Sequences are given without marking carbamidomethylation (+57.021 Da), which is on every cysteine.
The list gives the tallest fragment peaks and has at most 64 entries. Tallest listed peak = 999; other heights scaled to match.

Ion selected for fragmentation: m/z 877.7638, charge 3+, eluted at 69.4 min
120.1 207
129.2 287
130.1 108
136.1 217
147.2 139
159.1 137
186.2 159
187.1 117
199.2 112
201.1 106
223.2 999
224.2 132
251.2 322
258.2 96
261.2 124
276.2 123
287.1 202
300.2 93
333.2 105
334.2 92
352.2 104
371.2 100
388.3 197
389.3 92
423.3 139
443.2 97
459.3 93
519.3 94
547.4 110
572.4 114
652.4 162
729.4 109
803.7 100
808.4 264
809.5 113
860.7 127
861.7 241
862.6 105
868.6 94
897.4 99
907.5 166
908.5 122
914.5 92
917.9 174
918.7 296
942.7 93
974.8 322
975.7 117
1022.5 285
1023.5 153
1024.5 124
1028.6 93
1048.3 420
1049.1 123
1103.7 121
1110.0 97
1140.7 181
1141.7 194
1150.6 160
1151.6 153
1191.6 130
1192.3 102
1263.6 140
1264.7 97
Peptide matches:
#1 SYTGQFLIDEDVLKDVGVNDFEK: confident
PTMs: none | Elemental formula: C118H179N27O41 | Precursor error: -2.1 ppm | Intensity explained: 51% | Bond coverage: 14 of 22 | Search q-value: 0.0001 | Species: Exaiptasia diaphana | Measured neutral mass: 2630.270 Da
Ions assigned:
120.1 207 immonium F
129.2 287 ?
130.1 108 ?
136.1 217 immonium Y
147.2 139 y(1)
159.1 137 ?
186.2 159 ?
187.1 117 ?
199.2 112 ?
201.1 106 ?
223.2 999 a(2)
224.2 132 ?
251.2 322 b(2)
258.2 96 y(2)-H2O
261.2 124 ?
276.2 123 y(2)
287.1 202 ?
300.2 93 ?
333.2 105 ?
334.2 92 ?
352.2 104 b(3)
371.2 100 ?
388.3 197 ?
389.3 92 ?
423.3 139 y(3)
443.2 97 ?
459.3 93 ?
519.3 94 b(5)-H2O
547.4 110 ?
572.4 114 ?
652.4 162 y(5)
729.4 109 ?
803.7 100 ?
808.4 264 y(7)
809.5 113 y(7)+i
860.7 127 ?
861.7 241 y(15)^2
862.6 105 ?
868.6 94 ?
897.4 99 ?
907.5 166 y(8)
908.5 122 y(8)+i
914.5 92 ?
917.9 174 y(16)^2
918.7 296 ?
942.7 93 ?
974.8 322 y(17)^2
975.7 117 ?
1022.5 285 y(9)
1023.5 153 y(9)+i
1024.5 124 ?
1028.6 93 ?
1048.3 420 y(18)^2
1049.1 123 ?
1103.7 121 ?
1110.0 97 ?
1140.7 181 y(20)^2
1141.7 194 ?
1150.6 160 y(10)
1151.6 153 ?
1191.6 130 ?
1192.3 102 ?
1263.6 140 y(11) or y(22)-H2O^2
1264.7 97 ?

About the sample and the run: The origin of the sample is Exaiptasia diaphana. Sample conditions: material: host tissue fraction (symbionts removed). The proteins underwent trypsin digestion. Acquisition details: instrument Orbitrap Fusion Lumos, fragmentation HCD. Fragments were measured at unit resolution, so match them within 0.5 m/z.